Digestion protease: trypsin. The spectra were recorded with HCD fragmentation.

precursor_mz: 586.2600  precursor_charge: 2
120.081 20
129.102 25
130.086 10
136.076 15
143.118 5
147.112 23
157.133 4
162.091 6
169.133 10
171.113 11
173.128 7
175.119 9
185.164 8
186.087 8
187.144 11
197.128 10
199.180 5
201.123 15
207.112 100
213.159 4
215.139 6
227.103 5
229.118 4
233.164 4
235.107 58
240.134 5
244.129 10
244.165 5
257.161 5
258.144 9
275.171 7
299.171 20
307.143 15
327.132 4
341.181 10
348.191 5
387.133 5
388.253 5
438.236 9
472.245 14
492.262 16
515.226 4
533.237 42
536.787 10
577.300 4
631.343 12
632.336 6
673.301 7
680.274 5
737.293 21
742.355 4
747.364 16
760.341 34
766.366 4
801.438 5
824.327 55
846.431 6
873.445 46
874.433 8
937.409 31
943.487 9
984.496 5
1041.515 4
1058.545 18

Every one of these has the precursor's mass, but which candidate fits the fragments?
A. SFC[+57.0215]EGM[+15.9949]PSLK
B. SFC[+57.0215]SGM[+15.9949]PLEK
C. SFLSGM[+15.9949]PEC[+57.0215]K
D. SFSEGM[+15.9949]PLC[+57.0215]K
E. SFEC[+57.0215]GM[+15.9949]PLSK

Option C, SFLSGM[+15.9949]PEC[+57.0215]K. Looking at matched b and y ions, we get 3 for A, 3 for B, 9 for C, 4 for D and 3 for E.

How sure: 99%
Fragment matches: y1 at 147.112, y2 at 307.143, y4 at 533.237, y5 at 680.274, y6 at 737.293, y7 at 824.327, y8 at 937.409, b2 at 235.107, b3 at 348.191, y1-H2O at 129.102, y1-NH3 at 130.086, y4-H2O at 515.226, a2 at 207.112, int LS-CO at 173.128, int LS at 201.123, int PE at 227.103, int LSG-H2O at 240.134, int LSG at 258.144, int PEC[+57.0215] at 387.133, immonium F at 120.081
Another precursor seems to contribute: LGQLENEIQK, 2+, precursor 586.32. Ions: b2 at 171.113, y2 at 275.171, b3 at 299.171, y3 at 388.253, y5 at 631.343, y9 at 1058.545